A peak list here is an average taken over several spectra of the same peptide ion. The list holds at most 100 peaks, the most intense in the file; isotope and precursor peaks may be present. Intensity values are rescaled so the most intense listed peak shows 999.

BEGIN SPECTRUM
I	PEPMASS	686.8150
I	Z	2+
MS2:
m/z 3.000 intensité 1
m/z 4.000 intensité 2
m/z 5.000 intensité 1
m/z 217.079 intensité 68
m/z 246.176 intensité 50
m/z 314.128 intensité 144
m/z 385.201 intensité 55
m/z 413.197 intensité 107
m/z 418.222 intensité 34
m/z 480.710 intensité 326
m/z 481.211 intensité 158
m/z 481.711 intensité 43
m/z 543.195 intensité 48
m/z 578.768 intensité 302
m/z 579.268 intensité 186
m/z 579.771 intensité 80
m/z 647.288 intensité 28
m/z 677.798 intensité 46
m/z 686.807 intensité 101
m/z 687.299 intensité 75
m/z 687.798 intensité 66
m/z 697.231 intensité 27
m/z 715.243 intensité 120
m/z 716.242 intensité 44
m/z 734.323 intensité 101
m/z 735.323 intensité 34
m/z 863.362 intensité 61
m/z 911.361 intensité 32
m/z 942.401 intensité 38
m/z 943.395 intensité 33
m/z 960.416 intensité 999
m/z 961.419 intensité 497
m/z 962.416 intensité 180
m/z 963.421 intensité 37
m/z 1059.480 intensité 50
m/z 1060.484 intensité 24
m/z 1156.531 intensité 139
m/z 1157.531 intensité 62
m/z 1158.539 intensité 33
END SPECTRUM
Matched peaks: 246.176 -> y2+ +VK, 418.222 -> y4+ +GD, 647.288 -> y6+ +ND, 734.323 -> y7+ +S, 863.362 -> y8+ +E, 960.416 -> y9+ +P, 480.710 -> y9++, 1059.480 -> y10+ +V, 1156.531 -> y11+ +P, 578.768 -> y11++, 217.079 -> b2+ +SE, 314.128 -> b3+ +P, 413.197 -> b4+ +V, 942.401 -> y9-H2O+, 385.201 -> a4+, 677.798 -> prec-H2O++, 686.807 -> prec++, 543.195 -> int. PESND, 481.211 -> y9++ 13C, 481.711 -> y9++ 13C2, 579.268 -> y11++ 13C, 579.771 -> y11++ 13C2, 687.299 -> prec++ 13C, 687.798 -> prec++ 13C2, 735.323 -> y7+ 13C, 943.395 -> y9-H2O+ 13C, 961.419 -> y9+ 13C, 962.416 -> y9+ 13C2, 963.421 -> y9+ 13C3, 1060.484 -> y10+ 13C, 1157.531 -> y11+ 13C, 1158.539 -> y11+ 13C2
Sequences that fit:
1. SEPVPESNDGDVK: 0.99
Formula: C56H89N15O25
Calculated mass: 1371.6154 Da
Intensity explained: 95%
Backbone bonds with an ion: 8 of 12
Order not shown by the fragments: S1-E2, N8-D9, G10-D11, V12-K13

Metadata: The sample analysed here came from Zea mays. For these spectra the fragmentation method was CID.